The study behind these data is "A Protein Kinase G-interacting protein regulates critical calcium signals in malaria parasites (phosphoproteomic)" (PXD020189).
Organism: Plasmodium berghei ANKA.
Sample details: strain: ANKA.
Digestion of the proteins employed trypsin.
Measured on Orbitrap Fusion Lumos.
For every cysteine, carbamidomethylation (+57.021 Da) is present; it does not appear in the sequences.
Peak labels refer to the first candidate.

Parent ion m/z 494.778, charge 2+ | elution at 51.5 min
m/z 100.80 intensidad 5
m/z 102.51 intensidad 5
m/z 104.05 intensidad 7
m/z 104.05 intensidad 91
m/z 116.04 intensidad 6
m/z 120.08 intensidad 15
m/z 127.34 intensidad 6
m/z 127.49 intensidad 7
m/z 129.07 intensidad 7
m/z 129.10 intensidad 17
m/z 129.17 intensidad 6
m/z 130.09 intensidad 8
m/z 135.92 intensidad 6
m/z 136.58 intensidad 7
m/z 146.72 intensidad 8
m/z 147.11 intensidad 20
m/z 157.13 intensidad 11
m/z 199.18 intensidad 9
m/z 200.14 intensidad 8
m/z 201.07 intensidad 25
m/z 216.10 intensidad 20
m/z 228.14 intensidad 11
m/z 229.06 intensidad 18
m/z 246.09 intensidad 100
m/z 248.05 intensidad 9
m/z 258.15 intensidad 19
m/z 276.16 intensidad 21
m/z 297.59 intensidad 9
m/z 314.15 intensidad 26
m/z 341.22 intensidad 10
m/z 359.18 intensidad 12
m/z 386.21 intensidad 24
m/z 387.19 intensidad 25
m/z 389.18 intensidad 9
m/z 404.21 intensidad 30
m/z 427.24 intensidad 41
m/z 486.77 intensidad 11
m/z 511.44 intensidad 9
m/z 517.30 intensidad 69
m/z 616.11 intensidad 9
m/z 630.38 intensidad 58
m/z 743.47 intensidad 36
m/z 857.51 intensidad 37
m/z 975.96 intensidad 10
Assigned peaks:
104.05 imm(M)
129.10 y1-H2O+
130.09 y1-NH3+
147.11 y1+
200.14 NL-CO internal
228.14 NL internal
229.06 b2-NH3+
246.09 b2+
258.15 y2-H2O+
276.16 y2+
341.22 NLL internal
359.18 b3+
386.21 y3-H2O+
387.19 y3-NH3+
404.21 y3+
517.30 y4+
630.38 y5+
743.47 y6+
857.51 y7+
Best match: MNLLIQEK, probability 99%
Molecular formula: C43H77N11O13S
Monoisotopic mass: 987.5423 Da
Matched intensity: 68%
Organism: Plasmodium berghei
Precursor neutral mass: 987.541 Da